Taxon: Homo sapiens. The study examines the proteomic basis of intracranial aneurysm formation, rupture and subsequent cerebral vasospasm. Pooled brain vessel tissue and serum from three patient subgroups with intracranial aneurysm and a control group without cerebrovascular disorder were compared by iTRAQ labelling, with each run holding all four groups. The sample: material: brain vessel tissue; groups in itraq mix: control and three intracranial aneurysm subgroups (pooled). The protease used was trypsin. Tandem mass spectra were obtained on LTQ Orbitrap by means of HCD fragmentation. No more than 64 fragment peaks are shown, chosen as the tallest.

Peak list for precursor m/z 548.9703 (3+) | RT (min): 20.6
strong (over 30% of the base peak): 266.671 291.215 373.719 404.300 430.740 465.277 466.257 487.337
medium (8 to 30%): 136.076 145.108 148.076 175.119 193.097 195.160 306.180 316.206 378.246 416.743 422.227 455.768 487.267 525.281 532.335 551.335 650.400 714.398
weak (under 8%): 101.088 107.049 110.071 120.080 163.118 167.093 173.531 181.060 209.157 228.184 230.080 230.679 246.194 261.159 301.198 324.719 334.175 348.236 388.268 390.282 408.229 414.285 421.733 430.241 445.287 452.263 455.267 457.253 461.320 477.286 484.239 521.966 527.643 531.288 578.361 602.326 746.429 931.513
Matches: {"(itraq4)-K(itraq4)DVDNAYM(ox)IK(itraq4)": 0.99}
PTMs: an iTRAQ 4-plex tag on the N-terminus, an iTRAQ 4-plex tag on K1, oxidation on M8 and an iTRAQ 4-plex tag on K10
Chemical formula: C64[13C]9H121N16[15N]3O21S
Monoisotopic mass: 1643.8918 Da
Intensity explained: 67%
From protein: Keratin, type II cytoskeletal 2 epidermal (KRT2, P35908)
Protein positions: 287-296
Residues the ladder does not order: none
Ion assignments:
y1	291.215
y2	404.300
y3	551.335
y4	714.398
b1^2	209.157
b2	532.335
b2^2	266.671
b3^2	316.206
b4	746.429
b4^2	373.719
b5^2	430.740
b6	931.513
b6^2	466.257
y3-CH4SO	487.337
y4-CH4SO	650.400
b5-H2O^2	421.733
b5-NH3^2	422.227
b6-H2O^2	457.253
precursor-CH4SO^3	527.643
internal DN	230.080
immonium Y	136.076
tag ion	145.108